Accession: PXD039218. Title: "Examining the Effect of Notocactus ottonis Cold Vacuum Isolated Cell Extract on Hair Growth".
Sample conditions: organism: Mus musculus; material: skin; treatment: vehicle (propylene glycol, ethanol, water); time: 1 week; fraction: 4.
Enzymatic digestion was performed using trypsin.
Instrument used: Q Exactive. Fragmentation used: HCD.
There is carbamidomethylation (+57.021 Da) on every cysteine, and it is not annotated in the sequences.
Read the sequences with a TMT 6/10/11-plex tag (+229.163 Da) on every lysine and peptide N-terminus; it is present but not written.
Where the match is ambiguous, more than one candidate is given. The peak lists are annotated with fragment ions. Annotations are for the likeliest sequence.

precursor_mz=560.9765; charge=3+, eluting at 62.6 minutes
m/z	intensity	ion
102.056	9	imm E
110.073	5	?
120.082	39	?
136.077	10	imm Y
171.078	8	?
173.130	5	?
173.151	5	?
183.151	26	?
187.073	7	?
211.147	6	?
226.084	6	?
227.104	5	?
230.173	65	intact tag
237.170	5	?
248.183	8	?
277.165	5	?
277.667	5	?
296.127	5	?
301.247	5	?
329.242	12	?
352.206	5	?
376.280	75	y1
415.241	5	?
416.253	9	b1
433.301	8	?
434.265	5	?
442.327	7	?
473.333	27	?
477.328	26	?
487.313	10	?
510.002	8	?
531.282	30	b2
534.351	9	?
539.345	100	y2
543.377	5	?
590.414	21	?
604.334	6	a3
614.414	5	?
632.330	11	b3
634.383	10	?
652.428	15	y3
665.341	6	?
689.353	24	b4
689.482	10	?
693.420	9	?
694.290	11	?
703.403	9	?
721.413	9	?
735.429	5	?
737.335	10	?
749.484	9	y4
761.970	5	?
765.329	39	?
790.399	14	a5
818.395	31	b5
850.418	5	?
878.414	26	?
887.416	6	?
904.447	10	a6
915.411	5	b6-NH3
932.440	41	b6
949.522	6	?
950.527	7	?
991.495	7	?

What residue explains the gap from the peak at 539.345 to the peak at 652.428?
Between the peaks lies a gap of 113.083, matching leucine or isoleucine (L/I), for which the residue mass is 113.084.

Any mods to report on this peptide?
No, none.

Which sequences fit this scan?
WDTGENPIYK
Reliability: 0.99

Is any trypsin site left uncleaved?
No.

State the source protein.
Integrin beta-1 (Itgb1, P09055, Mus musculus), residues 775 to 784.